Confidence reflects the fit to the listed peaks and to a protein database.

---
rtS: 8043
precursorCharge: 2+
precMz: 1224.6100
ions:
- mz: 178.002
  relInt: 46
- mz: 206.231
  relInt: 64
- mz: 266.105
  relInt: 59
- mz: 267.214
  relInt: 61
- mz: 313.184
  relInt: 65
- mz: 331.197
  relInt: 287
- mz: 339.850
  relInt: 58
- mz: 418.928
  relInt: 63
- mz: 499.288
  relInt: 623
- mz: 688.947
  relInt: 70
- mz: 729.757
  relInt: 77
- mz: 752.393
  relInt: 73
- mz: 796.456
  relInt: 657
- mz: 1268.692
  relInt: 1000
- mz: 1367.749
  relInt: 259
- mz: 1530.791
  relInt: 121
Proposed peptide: VTQQTNDMYVPFEVPTVPAPSK
Match confidence: 0.90
Chemical formula: C110H170N26O35S
Theoretical neutral mass: 2447.2043 Da
Precursor error: +0.5 ppm
Cleavages seen: 5 of 21
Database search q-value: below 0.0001
Taxon: Caenorhabditis elegans
Annotation: 331.197 (y3+), 499.288 (y5+), 796.456 (y8+), 1268.692 (y12+), 1367.749 (y13+), 313.184 (y3-H2O+)

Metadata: Sample: Caenorhabditis elegans. Sample details: material: whole worms; extract: tryptic digest of worm lysate. Proteolysis: trypsin. Recorded on Q Exactive.